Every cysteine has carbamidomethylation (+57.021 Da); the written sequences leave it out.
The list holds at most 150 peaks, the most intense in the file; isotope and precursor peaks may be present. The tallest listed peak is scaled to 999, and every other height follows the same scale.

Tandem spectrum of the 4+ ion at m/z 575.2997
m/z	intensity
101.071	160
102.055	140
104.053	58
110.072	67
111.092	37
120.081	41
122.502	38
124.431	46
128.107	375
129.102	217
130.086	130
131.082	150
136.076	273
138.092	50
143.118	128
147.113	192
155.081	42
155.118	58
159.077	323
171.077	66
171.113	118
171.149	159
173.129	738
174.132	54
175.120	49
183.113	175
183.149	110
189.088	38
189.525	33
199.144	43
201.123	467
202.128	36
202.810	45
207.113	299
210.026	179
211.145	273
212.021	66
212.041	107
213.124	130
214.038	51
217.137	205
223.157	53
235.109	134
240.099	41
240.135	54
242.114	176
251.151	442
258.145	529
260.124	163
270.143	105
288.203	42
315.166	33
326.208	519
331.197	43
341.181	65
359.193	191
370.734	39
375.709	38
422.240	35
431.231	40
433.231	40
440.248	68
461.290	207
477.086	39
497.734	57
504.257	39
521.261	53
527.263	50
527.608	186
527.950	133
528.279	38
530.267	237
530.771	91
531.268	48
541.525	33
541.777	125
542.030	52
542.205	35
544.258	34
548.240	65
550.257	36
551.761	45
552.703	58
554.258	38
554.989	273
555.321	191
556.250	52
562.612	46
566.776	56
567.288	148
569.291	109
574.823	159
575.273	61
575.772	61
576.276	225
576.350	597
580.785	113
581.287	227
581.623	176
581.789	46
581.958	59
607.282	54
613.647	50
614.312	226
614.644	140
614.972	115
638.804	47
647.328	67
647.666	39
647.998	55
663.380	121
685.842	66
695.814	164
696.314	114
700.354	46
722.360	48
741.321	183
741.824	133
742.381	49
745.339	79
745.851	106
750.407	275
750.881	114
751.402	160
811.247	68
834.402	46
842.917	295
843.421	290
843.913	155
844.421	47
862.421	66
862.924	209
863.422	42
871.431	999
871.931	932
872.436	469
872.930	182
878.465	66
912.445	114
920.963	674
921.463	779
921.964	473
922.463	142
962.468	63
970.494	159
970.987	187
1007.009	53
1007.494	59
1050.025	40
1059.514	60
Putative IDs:
1. VTSAVVGPSHEVQEQSSGPFKK (probable)
Modified residues: none; Chemical formula: C100H160N28O34; Precursor error: +2.0 ppm; Measured neutral mass: 2297.170 Da
Annotated peaks: 147.113 is y1; 663.380 is y6; 750.407 is y7; 375.709 is y7++; 878.465 is y8; 504.257 is y9++; 750.881 is y13++; 842.917 is y15++; 871.431 is y16++; 581.287 is y16+++; 920.963 is y17++; 614.312 is y17+++; 970.494 is y18++; 647.328 is y18+++; 201.123 is b2; 359.193 is b4; 129.102 is y1-H2O; 130.086 is y1-NH3; 431.231 is y8-NH3++; 834.402 is y15-NH3++; 862.421 is y16-H2O++; 862.924 is y16-NH3++; 912.445 is y17-NH3++; 183.113 is b2-H2O; 270.143 is b3-H2O; 341.181 is b4-H2O; 440.248 is b5-H2O; 173.129 is a2; 331.197 is a4; 240.135 is internal SAV-H2O; 242.114 is internal GPS; 258.145 is internal SAV; 260.124 is internal TSA; 101.071 is imm(Q); 102.055 is imm(E); 110.072 is imm(H); 120.081 is imm(F); 174.132 is a2 M+1; 202.128 is b2 M+1; 581.623 is y16+++ M+1; 581.958 is y16+++ M+2; 614.644 is y17+++ M+1; 647.666 is y18+++ M+1; 647.998 is y18+++ M+2; 843.421 is y15++ M+1; 863.422 is y16-NH3++ M+1; 871.931 is y16++ M+1; 872.436 is y16++ M+2; 872.930 is y16++ M+3; 921.463 is y17++ M+1; 921.964 is y17++ M+2; 922.463 is y17++ M+3; 970.987 is y18++ M+1

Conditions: Taxon: Homo sapiens. Sample details: strain: HEK293T; medium: DMEM with 10% fetal calf serum and 2 mM glutamine; method: Q Exactive, HCD, label-free. Peptides were produced with trypsin as the protease. Fragmentation technique: HCD.